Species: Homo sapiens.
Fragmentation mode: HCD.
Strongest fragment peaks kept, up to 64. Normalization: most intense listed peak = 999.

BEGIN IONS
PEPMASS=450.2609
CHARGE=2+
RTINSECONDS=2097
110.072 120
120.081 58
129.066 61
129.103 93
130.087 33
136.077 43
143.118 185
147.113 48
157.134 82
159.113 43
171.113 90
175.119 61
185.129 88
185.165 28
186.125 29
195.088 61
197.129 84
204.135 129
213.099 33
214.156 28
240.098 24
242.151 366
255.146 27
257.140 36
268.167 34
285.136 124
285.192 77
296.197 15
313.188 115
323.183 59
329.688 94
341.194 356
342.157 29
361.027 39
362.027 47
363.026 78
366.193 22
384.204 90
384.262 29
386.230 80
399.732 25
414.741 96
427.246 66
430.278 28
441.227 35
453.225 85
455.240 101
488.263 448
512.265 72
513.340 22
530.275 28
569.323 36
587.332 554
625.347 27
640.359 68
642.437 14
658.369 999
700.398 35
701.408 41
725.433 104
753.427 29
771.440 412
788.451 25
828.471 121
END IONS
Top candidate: AGLAVFHGK [0.99]
Matched intensity: 74% | Bond coverage: 8 of 8 | Protein match: E3 ubiquitin-protein ligase NEDD4-like (NEDD4L, Q96PU5) | Observed mass: 898.507 Da | Order not shown by the fragments: none
Identified fragments: 110.072 -> immonium H | 120.081 -> immonium F | 129.066 -> b2+ | 129.103 -> y1-H2O+ | 130.087 -> y1-NH3+ | 143.118 -> internal GL-CO | 147.113 -> y1+ | 157.134 -> internal LA-CO | 171.113 -> internal GL | 185.129 -> internal LA | 186.125 -> y2-H2O+ | 195.088 -> internal HG | 204.135 -> y2+ | 214.156 -> a3+ | 242.151 -> b3+ | 257.140 -> internal FH-CO | 285.136 -> internal FH | 285.192 -> a4+ | 313.188 -> b4+ | 323.183 -> y3-H2O+ | 329.688 -> y6++ | 341.194 -> y3+ | 342.157 -> internal FHG | 384.204 -> internal VFH | 386.230 -> y7++ | 414.741 -> y8++ | 441.227 -> internal VFHG | 455.240 -> internal AVFH | 488.263 -> y4+ | 587.332 -> y5+ | 658.369 -> y6+ | 828.471 -> y8+